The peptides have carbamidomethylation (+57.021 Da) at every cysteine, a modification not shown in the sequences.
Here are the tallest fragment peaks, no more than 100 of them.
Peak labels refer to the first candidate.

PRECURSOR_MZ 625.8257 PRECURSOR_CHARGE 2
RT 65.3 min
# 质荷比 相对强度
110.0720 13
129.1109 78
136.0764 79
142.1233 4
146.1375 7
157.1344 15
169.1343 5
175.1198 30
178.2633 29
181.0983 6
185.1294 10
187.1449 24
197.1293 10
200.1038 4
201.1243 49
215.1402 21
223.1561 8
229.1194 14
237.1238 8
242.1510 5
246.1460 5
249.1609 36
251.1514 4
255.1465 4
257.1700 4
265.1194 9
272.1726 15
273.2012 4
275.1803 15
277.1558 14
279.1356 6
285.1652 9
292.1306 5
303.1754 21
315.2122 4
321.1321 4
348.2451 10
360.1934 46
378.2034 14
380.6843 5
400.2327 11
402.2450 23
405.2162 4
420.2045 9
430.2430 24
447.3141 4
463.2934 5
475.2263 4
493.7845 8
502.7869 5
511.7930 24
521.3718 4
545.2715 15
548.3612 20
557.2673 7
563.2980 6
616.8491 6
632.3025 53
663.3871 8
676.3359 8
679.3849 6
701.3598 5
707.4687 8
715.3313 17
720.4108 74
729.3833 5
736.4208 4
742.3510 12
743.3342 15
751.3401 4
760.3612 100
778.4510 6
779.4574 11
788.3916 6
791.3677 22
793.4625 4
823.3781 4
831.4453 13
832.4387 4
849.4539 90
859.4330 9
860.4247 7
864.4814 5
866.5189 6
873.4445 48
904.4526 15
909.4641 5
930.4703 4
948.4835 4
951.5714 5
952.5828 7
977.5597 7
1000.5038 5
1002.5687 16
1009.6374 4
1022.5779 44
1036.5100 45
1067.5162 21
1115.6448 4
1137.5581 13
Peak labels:
immonium Y	136.0764
y1	175.1198
a2	187.1449
b2-H2O	197.1293
b2	215.1402
y2-NH3	255.1465
y2	272.1726
b3-H2O	360.1934
b3	378.2034
y7^2+	380.6843
YIQ internal	405.2162
y4	430.2430
y5	545.2715
y6	632.3025
y7-H2O	742.3510
y7-NH3	743.3342
y7	760.3612
b8-H2O	860.4247
y8	873.4445
y9	1036.5100
y10	1137.5581
Best candidate: LTYIQSDGTPR (prob. 0.99)
PTMs: none
Elemental formula: C54H87N15O19
Bond coverage: 9 of 10
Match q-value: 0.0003
Protein match: Probable oligopeptide ABC transporter, substrate-binding protein (RHE_PF00351, Q2JYU5)
Location: 98-108
Protein's organism: Rhizobium etli
Residues the ladder does not order: G8-T9

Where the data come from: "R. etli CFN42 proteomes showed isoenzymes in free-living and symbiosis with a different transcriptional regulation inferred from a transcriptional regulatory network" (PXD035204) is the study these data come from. The sample derives from Rhizobium etli CFN 42. Experimental condition: strain: CFN42; material: bacteroids from root nodules; setting: symbiosis with Phaseolus vulgaris; time: 18 days post-inoculation. The proteins were cleaved with trypsin. Acquired on LTQ with HCD.